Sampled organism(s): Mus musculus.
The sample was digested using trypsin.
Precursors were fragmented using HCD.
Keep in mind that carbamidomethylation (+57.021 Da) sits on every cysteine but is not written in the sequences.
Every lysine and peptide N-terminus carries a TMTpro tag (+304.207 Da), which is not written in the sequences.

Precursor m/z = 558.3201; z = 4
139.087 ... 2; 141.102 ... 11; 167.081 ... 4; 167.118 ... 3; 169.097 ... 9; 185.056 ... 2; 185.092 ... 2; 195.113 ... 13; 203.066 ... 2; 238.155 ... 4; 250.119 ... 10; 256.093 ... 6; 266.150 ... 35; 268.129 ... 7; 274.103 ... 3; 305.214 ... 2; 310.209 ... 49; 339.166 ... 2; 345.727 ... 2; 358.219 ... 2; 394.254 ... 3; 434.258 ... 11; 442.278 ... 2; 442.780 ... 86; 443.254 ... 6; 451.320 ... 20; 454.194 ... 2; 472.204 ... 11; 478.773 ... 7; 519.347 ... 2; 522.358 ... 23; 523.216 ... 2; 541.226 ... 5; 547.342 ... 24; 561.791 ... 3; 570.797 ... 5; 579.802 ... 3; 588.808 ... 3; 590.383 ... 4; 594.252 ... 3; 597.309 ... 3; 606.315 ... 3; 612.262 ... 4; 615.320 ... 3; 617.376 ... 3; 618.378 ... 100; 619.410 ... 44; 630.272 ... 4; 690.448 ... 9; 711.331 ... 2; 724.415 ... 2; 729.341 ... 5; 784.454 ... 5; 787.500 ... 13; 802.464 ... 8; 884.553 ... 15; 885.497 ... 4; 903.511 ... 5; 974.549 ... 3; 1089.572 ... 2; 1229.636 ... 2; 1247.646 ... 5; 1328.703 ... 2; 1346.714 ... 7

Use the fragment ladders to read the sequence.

The precursor ion (m/z 558.3201, charge 4+) has a neutral mass of 2229.251 Da.

Take water plus a proton (19.018) as the start and read the y series from the C-terminus:
y1 451.320: +432.302 = K(+304.21)
y2 522.358: +71.038 = A
y3 619.410: +97.052 = P
y4 690.448: +71.038 = A
y5 787.500: +97.052 = P
y6 884.553: +97.053 = P
From the last y ion to the intact peptide (MH+): 1345.71 = an open gap

b ladder from the N-terminus, baseline proton = 1.007:
b1 434.258: +433.251 = E with the terminal +304.21
b2 547.342: +113.084 = L/I
b3 618.378: +71.036 = A
b5 802.464: +184.086 = a gap (could be P + S, in either order)
b6 903.511: +101.047 = T
b7 974.549: +71.038 = A
b8 1089.572: +115.023 = D
b10 1247.646: +158.074 = a gap (could be A + S, or G + T, in either order)
b11 1346.714: +99.068 = V

From these steps alone: ELA[gap 184.086]TAD[gap 158.074]VPPAPAK. L = Leu or Ile.

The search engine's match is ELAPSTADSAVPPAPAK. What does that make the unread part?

184.086 Da is PS, whose residues add up to 184.085.
158.074 Da is SA, whose residues add up to 158.069.
Peptide mass: 2229.250 Da (calculated).

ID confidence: 99%
What each peak is: 451.320 -> y1, 522.358 -> y2, 619.410 -> y3, 310.209 -> y3++, 690.448 -> y4, 345.727 -> y4++, 787.500 -> y5, 394.254 -> y5++, 884.553 -> y6, 442.780 -> y6++, 434.258 -> b1, 547.342 -> b2, 618.378 -> b3, 802.464 -> b5, 903.511 -> b6, 974.549 -> b7, 1089.572 -> b8, 1247.646 -> b10, 1346.714 -> b11, 784.454 -> b5-H2O, 885.497 -> b6-H2O, 1229.636 -> b10-H2O, 1328.703 -> b11-H2O, 519.347 -> a2, 590.383 -> a3, 141.102 -> internal AP-CO, 167.081 -> internal PS-H2O, 167.118 -> internal PP-CO, 169.097 -> internal AP, 185.056 -> internal DS-H2O, 185.092 -> internal PS, 195.113 -> internal PP, 203.066 -> internal DS, 256.093 -> internal ADS-H2O, 266.150 -> internal PPA, 274.103 -> internal ADS, 472.204 -> internal PSTAD, 305.214 -> whole tag